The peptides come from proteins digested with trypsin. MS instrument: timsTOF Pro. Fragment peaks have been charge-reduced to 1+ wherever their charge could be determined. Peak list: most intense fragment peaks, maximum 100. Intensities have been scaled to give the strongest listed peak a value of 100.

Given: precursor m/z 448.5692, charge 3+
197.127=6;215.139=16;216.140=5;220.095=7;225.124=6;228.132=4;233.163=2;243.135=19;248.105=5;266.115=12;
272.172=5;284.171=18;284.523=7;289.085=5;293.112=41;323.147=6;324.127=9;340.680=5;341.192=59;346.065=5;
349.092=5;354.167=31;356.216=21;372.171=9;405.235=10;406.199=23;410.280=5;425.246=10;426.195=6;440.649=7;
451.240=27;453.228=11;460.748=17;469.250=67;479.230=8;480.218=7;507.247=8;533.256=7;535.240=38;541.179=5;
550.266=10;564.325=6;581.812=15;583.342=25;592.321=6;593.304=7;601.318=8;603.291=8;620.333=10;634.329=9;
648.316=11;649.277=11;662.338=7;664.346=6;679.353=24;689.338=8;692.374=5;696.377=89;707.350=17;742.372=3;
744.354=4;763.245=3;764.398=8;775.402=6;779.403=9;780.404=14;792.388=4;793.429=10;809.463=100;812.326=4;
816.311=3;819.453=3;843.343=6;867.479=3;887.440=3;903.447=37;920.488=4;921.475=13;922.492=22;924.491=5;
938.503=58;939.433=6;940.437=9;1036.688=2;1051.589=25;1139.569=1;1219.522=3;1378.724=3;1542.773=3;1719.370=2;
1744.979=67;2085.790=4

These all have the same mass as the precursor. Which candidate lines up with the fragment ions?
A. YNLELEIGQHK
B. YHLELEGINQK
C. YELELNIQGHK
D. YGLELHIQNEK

Candidate C, YELELNIQGHK.

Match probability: 99%
Annotation: int(EL-CO) (215.139), int(EL-CO) iso1 (216.140), int(EL-H2O) (225.124), int(LN) (228.132), int(EL) (243.135), y_2 (284.171), b_2 (293.112), int(QGH) (323.147), y_3 (341.192), int(LEL) (356.216), y_7(2+) (405.235), b_3 (406.199), y_4-H2O (451.240), y_8-H2O(2+) (460.748), y_4 (469.250), a_4 (507.247), b_4 (535.240), y_10-H2O(2+) (581.812), b_5 (648.316), y_6-NH3 (679.353), y_6 (696.377), b_6-H2O (744.354), y_7 (809.463), y_8-H2O (920.488), y_8-NH3 (921.475), y_8 (938.503), y_9 (1051.589)